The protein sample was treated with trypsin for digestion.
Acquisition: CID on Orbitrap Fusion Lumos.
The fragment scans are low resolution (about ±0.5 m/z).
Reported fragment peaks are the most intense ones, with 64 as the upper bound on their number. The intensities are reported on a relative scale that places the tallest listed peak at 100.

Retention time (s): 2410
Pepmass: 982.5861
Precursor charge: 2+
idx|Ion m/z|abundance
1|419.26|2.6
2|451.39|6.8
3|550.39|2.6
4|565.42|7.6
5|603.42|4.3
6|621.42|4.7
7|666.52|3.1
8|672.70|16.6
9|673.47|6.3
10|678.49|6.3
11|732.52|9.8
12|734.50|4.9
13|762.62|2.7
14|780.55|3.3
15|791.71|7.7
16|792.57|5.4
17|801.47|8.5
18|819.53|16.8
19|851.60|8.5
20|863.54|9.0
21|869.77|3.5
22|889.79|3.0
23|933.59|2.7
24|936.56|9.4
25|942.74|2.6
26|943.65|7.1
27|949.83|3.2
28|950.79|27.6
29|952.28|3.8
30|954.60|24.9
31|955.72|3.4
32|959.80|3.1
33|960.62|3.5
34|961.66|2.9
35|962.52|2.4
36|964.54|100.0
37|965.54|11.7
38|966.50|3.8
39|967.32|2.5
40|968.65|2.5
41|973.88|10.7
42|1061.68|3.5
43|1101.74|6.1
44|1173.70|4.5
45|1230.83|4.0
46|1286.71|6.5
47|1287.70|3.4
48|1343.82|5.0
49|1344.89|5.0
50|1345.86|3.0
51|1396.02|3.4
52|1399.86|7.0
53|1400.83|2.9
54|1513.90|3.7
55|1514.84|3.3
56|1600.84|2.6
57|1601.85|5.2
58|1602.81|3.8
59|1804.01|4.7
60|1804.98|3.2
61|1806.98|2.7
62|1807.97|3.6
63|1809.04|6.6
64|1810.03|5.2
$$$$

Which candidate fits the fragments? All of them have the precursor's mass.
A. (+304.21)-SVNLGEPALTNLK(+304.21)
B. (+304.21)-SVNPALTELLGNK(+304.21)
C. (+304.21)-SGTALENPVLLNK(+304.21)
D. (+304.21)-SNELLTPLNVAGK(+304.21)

C
Count the b and y ions that match: 5 for A, 4 for B, 16 for C and 6 for D.

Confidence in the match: 0.99
Peak identities: 451.39 [y1] | 550.39 [b3] | 565.42 [y2] | 603.42 [b4-H2O] | 621.42 [b4] | 672.70 [y9++] | 678.49 [y3] | 734.50 [b5] | 791.71 [y4] | 863.54 [b6] | 960.62 [b7-NH3] | 973.88 [precursor-H2O++] | 1101.74 [y7] | 1173.70 [b9] | 1230.83 [y8] | 1286.71 [b10] | 1287.70 [b10 isotope] | 1343.82 [y9] | 1344.89 [y9 isotope] | 1399.86 [b11] | 1400.83 [b11 isotope] | 1513.90 [b12] | 1514.84 [b12 isotope]